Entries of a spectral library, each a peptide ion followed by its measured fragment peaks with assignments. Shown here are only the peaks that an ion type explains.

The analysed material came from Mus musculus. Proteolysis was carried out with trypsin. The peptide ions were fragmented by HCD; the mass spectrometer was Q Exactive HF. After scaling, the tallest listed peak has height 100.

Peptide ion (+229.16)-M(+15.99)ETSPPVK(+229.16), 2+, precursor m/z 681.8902
230.170[90] <intact tag>
294.181[6] <internal PPV>
376.275[47] <y1>
442.250[24] <b2-CH4SO>
543.298[22] <b3-CH4SO>
572.397[35] <y3>
630.330[38] <b4-CH4SO>
649.890[53] <precursor-CH4SO^2>
669.450[100] <y4>
694.327[6] <b4>
756.483[28] <y5>
857.530[8] <y6>
923.505[6] <b7-CH4SO>
986.573[7] <y7>
Assignment confidence: 99%

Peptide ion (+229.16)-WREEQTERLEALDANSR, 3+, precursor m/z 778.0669
158.092[18] <y1-NH3>
175.119[35] <y1>
230.170[25] <intact tag>
245.124[14] <y2-NH3>
262.151[9] <y2>
359.167[10] <y3-NH3>
416.250[9] <b1>
430.204[6] <y4-NH3>
447.231[100] <y4>
545.231[4] <y5-NH3>
555.324[5] <b2-NH3>
562.258[11] <y5>
572.350[5] <b2>
664.333[13] <b8-NH3^2>
675.341[7] <y6>
684.367[8] <b3-NH3>
746.379[23] <y7>
772.392[15] <precursor-NH3^3>
785.394[9] <b10-NH3^2>
793.909[5] <b10^2>
813.409[9] <b4-NH3>
820.916[6] <b11-NH3^2>
830.435[7] <b4>
857.411[5] <y8-H2O>
875.422[14] <y8>
934.971[14] <b13-NH3^2>
941.467[6] <b5-NH3>
943.484[16] <b13^2>
988.506[16] <y9>
1188.584[6] <b7>
Assignment confidence: 99%